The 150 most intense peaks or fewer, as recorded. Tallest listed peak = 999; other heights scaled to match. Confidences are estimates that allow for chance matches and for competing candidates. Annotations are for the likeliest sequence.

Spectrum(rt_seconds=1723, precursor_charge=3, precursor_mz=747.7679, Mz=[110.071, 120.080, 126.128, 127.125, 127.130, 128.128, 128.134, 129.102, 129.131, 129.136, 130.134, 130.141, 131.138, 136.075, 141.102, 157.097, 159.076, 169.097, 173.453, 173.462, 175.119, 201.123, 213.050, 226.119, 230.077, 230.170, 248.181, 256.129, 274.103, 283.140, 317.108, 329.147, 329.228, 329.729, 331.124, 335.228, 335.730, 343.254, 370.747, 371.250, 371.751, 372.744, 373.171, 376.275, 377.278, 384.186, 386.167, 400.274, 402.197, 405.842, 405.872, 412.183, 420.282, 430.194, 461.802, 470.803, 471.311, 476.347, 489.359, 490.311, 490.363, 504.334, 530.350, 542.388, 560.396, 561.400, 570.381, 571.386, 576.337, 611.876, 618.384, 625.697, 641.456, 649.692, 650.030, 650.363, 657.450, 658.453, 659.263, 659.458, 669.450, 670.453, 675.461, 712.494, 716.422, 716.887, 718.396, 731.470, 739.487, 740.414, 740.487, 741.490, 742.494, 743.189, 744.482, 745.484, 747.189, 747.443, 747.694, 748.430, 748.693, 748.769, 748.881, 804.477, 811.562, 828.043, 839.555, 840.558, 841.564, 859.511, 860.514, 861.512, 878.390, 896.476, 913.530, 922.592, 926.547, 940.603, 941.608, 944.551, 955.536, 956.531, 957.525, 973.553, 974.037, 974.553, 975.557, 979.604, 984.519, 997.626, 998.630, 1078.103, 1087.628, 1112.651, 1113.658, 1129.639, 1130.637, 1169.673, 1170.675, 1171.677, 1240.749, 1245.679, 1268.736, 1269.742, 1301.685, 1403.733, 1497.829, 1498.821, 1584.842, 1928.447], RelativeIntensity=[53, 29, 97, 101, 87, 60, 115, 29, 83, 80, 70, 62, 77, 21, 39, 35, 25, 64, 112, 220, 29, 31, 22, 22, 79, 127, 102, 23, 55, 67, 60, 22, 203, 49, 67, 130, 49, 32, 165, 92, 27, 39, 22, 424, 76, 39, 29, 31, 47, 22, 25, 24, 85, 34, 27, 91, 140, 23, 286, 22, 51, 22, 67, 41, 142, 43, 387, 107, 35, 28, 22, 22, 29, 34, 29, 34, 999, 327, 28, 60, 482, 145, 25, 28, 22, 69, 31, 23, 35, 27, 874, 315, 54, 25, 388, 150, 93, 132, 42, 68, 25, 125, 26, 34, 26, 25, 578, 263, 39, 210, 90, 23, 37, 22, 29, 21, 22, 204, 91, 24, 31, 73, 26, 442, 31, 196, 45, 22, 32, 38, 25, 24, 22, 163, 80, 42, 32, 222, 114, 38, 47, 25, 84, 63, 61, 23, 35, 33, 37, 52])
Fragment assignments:
126.128  tag reporter
127.125  tag reporter
127.130  tag reporter
128.128  tag reporter
128.134  tag reporter
129.102  GV-CO internal
129.131  tag reporter
129.136  tag reporter
130.134  tag reporter
130.141  tag reporter
131.138  tag reporter
141.102  PA-CO internal
157.097  GV internal
159.076  TG internal
169.097  PA internal
201.123  VT internal
230.077  ND internal
230.170  tag ion
256.129  SPA internal
274.103  TGD internal
317.108  NDS internal
329.147  VND internal
329.228  y4²⁺
329.729  y4²⁺ isotope
331.124  TGDG internal
343.254  b1
372.744  y5²⁺
373.171  VTGD internal
376.275  y1
377.278  y1 isotope
386.167  DGVN internal
400.274  b2
471.311  b3
489.359  y2
490.363  y2 isotope
542.388  y3-H2O
560.396  y3
561.400  y3 isotope
570.381  b4
571.386  b4 isotope
641.456  a5
657.450  y4
658.453  y4 isotope
659.458  y4 2nd isotope
669.450  b5
670.453  b5 isotope
712.494  a6
740.487  b6
741.490  b6 isotope
742.494  b6 2nd isotope
744.482  y5
745.484  y5 isotope
811.562  a7
839.555  b7
840.558  b7 isotope
841.564  b7 2nd isotope
859.511  y6
860.514  y6 isotope
861.512  y6 2nd isotope
922.592  b8-H2O
940.603  b8
941.608  b8 isotope
955.536  y7-H2O
956.531  y7-NH3
973.553  y7
974.553  y7 isotope
975.557  y7 2nd isotope
979.604  b9-H2O
997.626  b9
998.630  b9 isotope
1112.651  b10
1113.658  b10 isotope
1129.639  y9
1130.637  y9 isotope
1169.673  b11
1170.675  b11 isotope
1171.677  b11 2nd isotope
1240.749  a12
1268.736  b12
1269.742  b12 isotope
1301.685  y11
1584.842  b15
Peptide candidates:
1) [TMT6plex]-LGAVVAVTGDGVNDSPALK[TMT6plex], probability 0.99
Chemical formula: C93[13C]8H171N23[15N]2O31 | Calculated monoisotopic mass: 2240.2782 Da | Share of listed intensity explained: 77% | Bond coverage: 18 of 18 | Stretches of unproven order: none

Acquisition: This one is from Homo sapiens. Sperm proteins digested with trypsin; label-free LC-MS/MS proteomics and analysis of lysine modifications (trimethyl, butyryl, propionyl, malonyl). Conditions of this sample: material: sperm from semen; clinical group: normal. The proteins were cleaved with trypsin. Precursors were fragmented using HCD; instrument: Orbitrap Fusion.